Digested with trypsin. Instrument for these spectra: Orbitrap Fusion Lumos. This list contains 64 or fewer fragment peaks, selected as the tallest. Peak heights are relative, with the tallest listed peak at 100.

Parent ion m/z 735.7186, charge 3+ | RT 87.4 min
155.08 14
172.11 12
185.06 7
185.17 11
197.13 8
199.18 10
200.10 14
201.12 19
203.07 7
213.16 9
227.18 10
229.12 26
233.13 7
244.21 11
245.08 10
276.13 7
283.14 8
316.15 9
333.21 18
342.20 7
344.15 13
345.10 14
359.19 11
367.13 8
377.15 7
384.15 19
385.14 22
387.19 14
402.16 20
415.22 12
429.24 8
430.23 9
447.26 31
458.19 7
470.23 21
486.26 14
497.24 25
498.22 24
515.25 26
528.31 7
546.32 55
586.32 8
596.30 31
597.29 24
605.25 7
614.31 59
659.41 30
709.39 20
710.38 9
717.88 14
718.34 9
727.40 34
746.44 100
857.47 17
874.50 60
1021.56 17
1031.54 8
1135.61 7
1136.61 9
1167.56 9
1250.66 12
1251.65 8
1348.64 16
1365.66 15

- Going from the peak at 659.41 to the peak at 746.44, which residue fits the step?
  Measured gap 87.03 versus residue mass 87.03: a match to serine (S).

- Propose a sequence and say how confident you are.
  QASDIVILDDNFQSIVNSVK (confidence 0.99)

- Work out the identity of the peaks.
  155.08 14 ?
172.11 12 a2
185.06 7 internal SD-H2O
185.17 11 internal IV-CO
197.13 8 ?
199.18 10 internal IL-CO
200.10 14 b2
201.12 19 internal SI
203.07 7 internal SD
213.16 9 internal IV
227.18 10 internal IL
229.12 26 internal DI
233.13 7 ?
244.21 11 ?
245.08 10 ?
276.13 7 internal FQ
283.14 8 ?
316.15 9 internal SDI
333.21 18 y3
342.20 7 internal ILD
344.15 13 internal LDD
345.10 14 internal DDN
359.19 11 ?
367.13 8 ?
377.15 7 internal DNF
384.15 19 b4-H2O
385.14 22 b4-NH3
387.19 14 internal ASDI
402.16 20 b4
415.22 12 internal SDIV
429.24 8 y4-H2O
430.23 9 y4-NH3
447.26 31 y4
458.19 7 internal LDDN
470.23 21 ?
486.26 14 ?
497.24 25 b5-H2O
498.22 24 b5-NH3
515.25 26 b5
528.31 7 ?
546.32 55 y5
586.32 8 a6
596.30 31 b6-H2O
597.29 24 b6-NH3
605.25 7 ?
614.31 59 b6
659.41 30 y6
709.39 20 b7-H2O
710.38 9 b7-NH3
717.88 14 ?
718.34 9 ?
727.40 34 b7
746.44 100 y7
857.47 17 y8-NH3
874.50 60 y8
1021.56 17 y9
1031.54 8 ?
1135.61 7 y10
1136.61 9 y10 iso1
1167.56 9 ?
1250.66 12 ?
1251.65 8 ?
1348.64 16 y12-NH3
1365.66 15 y12

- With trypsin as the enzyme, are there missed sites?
  No missed sites.

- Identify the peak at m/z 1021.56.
  At m/z 1021.56: y9, corresponding to the last 9 residues (FQSIVNSVK), charge 1+.

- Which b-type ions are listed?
  b2, b4, b5, b6 and b7.

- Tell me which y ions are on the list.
  y3, y4, y5, y6, y7, y8, y9, y10 and y12.